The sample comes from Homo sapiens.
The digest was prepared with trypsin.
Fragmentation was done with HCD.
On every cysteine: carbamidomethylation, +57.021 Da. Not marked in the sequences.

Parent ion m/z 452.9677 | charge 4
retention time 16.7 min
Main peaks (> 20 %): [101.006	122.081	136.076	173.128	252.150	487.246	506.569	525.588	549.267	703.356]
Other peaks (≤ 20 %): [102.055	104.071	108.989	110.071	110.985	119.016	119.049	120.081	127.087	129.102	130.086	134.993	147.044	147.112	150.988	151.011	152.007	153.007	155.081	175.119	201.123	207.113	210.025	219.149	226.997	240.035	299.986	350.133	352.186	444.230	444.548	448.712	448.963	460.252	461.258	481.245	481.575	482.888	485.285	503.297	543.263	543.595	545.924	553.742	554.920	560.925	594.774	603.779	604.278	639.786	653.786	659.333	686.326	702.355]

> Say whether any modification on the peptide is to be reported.
No, none to report.

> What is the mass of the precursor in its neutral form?
Result 1807.842 Da; calc: (m/z − 1.00728) × 4.

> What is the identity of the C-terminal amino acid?
Lysine, written K.

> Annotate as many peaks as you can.
102.055  immonium E
129.102  y1-H2O
130.086  y1-NH3
136.076  immonium Y
147.112  y1
207.113  a2
252.150  y4^2
350.133  b3
352.186  y6^2
444.230  y11^3
448.712  precursor-NH3^4
448.963  precursor-NH3^4 isotope
485.285  y4-H2O
487.246  y12^3
503.297  y4
525.588  y13^3
549.267  y14^3
553.742  b9^2
554.920  b14^3
653.786  b11^2

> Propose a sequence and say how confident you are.
YADERDRAEAEAREK (95%)

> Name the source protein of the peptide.
Myosin-11 (MYH11, P35749), residues 1467 to 1481.

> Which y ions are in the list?
y1, y4, y6, y11, y12, y13 and y14.

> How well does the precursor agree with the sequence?
Taking 452.9685 as the calculated m/z, the error equals -1.8 ppm.

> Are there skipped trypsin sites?
The chain stayed uncut after R5, R7 and R13, which makes 3.